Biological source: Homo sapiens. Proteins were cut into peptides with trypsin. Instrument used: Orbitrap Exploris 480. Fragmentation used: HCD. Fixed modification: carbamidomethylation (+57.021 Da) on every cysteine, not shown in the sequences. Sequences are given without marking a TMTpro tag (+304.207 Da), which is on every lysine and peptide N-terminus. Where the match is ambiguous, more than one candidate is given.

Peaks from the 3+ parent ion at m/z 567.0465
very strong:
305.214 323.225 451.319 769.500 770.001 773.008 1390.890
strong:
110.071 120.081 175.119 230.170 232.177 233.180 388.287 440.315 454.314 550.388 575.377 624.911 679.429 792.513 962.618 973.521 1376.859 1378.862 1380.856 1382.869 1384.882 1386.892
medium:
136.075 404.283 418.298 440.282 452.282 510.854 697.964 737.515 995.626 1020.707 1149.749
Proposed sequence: KGLIEVK
Assignment confidence: high
Lower-ranked matches: none
Mods: only the fixed ones; Monoisotopic mass: 1698.1225 Da; Precursor mass error: -2.9 ppm; Share of listed intensity explained: 30%; Bond coverage: 5 of 6; Species: Homo sapiens; Measured neutral mass: 1698.118 Da
Assigned peaks: 451.319 is y(1), 305.214 is cleaved tag, 679.429 is y(3), 575.377 is b(5)++, 962.618 is y(6), 550.388 is y(2), 454.314 is b(3)++, 792.513 is y(4), 624.911 is b(6)++, 510.854 is b(4)++, 1149.749 is b(5), 1020.707 is b(4), 737.515 is b(1)